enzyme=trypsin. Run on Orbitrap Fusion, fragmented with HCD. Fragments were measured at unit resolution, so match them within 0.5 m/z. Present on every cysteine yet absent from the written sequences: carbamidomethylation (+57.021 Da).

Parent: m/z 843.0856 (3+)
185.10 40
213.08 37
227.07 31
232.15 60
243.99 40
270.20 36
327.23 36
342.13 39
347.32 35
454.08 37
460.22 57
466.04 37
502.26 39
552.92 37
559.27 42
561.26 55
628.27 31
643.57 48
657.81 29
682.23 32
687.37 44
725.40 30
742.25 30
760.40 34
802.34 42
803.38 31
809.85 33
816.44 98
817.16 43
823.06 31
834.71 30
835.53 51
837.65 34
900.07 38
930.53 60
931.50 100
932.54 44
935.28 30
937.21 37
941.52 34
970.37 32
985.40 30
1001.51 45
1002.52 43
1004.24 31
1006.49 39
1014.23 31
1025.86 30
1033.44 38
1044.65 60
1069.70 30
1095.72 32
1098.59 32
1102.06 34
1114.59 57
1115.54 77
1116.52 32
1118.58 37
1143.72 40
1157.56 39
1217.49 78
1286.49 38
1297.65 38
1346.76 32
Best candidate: SGTVNWDPIDQTVLANEQVIDGR
Estimated confidence: 0.99
Alternative assignments: -
Modified residues: none; Mass error: -0.0 ppm; Bonds covered: 11 of 22; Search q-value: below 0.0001; Observed mass: 2526.235 Da
Ions assigned:
232.15 y(2)
347.32 y(3)
460.22 y(4)
559.27 y(5)
657.81 b(12)++ or y(12)++
687.37 y(6)
760.40 b(7)
816.44 y(7)
930.53 y(8)
970.37 b(9)
985.40 b(18)++
1001.51 y(9)
1114.59 y(10)